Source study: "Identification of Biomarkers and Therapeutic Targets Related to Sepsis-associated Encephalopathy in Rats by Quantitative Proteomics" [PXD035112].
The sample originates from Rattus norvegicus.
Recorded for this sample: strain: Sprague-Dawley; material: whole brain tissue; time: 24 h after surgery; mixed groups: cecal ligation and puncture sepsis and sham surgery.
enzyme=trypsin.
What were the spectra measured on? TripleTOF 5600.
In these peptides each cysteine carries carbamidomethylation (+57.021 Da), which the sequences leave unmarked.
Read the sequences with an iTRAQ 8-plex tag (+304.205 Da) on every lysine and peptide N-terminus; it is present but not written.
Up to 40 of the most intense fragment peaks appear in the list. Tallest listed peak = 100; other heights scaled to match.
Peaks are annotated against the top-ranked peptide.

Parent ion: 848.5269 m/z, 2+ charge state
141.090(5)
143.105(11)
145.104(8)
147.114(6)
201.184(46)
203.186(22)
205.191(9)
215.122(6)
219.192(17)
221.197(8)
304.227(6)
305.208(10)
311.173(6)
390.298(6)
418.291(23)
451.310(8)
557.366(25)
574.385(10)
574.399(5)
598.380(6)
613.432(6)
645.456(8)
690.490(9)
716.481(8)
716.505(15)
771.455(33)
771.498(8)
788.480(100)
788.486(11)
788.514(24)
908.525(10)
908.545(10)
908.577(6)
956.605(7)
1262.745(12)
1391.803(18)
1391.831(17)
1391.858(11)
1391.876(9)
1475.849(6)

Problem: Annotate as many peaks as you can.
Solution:
y1 +K	451.310
y2 +F	598.380
y5 +PVN	908.545
b1 +L	418.291
b2 +R	574.399
b4 +VD	788.486
b2-NH3	557.366
b4-NH3	771.455
a1	390.298
a3	645.456
whole tag	305.208

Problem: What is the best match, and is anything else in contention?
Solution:
  LRVDPVNFK (near certain)

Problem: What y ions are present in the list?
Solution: y1, y2 and y5.

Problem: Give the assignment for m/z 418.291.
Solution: Assignment for m/z 418.291: b1, i.e. the first residue (L), charge 1+.

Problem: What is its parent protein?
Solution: Hemoglobin subunit alpha-1/2 (Hba1, P01946), residues 92 to 100 (shared; other genes: 6).